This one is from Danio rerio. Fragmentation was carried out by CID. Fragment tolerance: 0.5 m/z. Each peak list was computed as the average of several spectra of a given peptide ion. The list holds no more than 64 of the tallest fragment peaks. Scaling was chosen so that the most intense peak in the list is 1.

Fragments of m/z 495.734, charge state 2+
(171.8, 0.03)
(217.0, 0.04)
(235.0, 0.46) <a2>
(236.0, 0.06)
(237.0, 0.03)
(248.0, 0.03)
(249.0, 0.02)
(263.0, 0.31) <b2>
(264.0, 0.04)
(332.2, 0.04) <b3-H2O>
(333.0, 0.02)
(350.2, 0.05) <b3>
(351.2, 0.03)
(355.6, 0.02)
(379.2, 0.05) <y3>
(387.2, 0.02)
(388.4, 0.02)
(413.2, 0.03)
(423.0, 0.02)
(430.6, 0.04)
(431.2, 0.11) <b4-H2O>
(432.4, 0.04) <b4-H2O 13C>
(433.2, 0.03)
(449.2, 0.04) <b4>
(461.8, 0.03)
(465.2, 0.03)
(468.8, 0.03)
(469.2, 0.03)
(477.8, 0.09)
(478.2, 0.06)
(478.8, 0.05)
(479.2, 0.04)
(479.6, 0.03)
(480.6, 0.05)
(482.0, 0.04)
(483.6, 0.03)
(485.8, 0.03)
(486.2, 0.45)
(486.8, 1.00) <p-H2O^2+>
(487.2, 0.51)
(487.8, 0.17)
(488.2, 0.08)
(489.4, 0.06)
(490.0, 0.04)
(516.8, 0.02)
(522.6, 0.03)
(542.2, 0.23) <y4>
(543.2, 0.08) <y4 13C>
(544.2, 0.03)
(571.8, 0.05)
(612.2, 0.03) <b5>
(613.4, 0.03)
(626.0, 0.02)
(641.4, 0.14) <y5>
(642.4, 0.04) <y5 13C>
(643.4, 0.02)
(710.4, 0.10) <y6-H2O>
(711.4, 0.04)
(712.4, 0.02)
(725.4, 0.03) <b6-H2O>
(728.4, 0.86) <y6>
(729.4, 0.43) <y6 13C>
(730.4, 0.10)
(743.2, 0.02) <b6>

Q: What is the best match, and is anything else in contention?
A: DFSVYMTK
P(correct): 0.99

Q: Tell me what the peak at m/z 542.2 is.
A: m/z 542.2: y4, the last 4 residues (YMTK), charge 1+.

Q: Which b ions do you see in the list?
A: b2, b3, b4, b5 and b6.

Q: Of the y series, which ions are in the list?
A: y3, y4, y5 and y6.

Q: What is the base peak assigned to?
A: The ion observed at m/z 486.8 is p-H2O^2+. It represents the whole peptide after loss of water.